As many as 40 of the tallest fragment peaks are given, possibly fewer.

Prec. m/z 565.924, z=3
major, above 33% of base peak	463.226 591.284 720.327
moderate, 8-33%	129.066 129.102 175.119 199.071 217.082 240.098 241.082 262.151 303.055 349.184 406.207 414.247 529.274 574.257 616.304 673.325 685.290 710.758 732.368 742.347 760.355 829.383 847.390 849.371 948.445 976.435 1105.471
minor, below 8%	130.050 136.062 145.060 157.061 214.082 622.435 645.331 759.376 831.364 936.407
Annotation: {"145.06": "internal-SG", "175.12": "y1", "199.07": "internal-SE-H2O", "217.08": "internal-SE", "262.15": "y2", "349.18": "y3", "406.21": "y4", "414.25": "b4", "463.23": "y5", "529.27": "b5", "574.26": "y6-NH3", "591.28": "y6", "616.30": "b6", "645.33": "a7", "673.33": "b7", "720.33": "y7", "732.37": "a8", "742.35": "b8-H2O", "760.36": "b8", "829.38": "b9-H2O", "831.36": "y8-H2O", "847.39": "b9", "849.37": "y8", "936.41": "y9", "976.44": "b10", "1105.47": "b11"}
Peptide: RASVDSGSSEEQGGSSR
Probability: 99%
PTMs: none; Theoretical neutral mass: 1694.7456 Da; Intensity explained: 79%; Bonds covered: 13 of 16; Taxon: Homo sapiens; Order not fixed by the main ion series: R1-V4

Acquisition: Sampled organism(s): Homo sapiens. Protein cleavage by trypsin. These are HCD spectra acquired on Q Exactive HF.